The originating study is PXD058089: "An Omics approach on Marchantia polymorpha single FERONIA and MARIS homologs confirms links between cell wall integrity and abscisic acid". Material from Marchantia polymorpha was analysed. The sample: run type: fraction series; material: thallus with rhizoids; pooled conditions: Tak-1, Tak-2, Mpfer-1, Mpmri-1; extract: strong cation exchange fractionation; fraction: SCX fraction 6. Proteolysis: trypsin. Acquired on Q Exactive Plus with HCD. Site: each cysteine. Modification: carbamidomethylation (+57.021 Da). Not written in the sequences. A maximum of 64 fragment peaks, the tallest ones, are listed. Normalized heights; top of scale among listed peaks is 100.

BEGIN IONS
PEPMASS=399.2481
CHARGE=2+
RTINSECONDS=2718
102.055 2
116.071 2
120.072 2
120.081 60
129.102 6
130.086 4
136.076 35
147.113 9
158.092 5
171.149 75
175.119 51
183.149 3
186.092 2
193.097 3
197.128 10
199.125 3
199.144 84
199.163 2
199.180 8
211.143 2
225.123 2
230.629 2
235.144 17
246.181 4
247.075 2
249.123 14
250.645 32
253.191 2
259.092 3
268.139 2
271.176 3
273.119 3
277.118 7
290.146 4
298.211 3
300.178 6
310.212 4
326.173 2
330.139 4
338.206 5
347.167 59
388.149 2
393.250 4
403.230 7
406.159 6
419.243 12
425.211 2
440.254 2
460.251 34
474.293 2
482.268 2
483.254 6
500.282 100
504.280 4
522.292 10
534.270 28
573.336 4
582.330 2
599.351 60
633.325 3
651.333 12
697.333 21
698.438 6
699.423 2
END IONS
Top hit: VVVPLDR
Match confidence: 98%
Molecular formula: C36H64N10O10 | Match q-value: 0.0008 | Protein match: GRAM domain-containing protein (AXG93_392s1190, A0A176WSL9) | Residues: 240-246 | Order not fixed by the main ion series: none
Fragment annotation: 175.12 [y1], 290.15 [y2], 403.23 [y3], 500.28 [y4], 250.65 [y4²⁺], 599.35 [y5], 300.18 [y5²⁺], 199.14 [b2], 298.21 [b3], 158.09 [y1-NH3], 273.12 [y2-NH3], 482.27 [y4-H2O], 483.25 [y4-NH3], 582.33 [y5-NH3], 171.15 [a2], 183.15 [internal-PL-CO], 197.13 [internal-VP], 211.14 [internal-PL], 310.21 [internal-VPL], 326.17 [internal-PLD]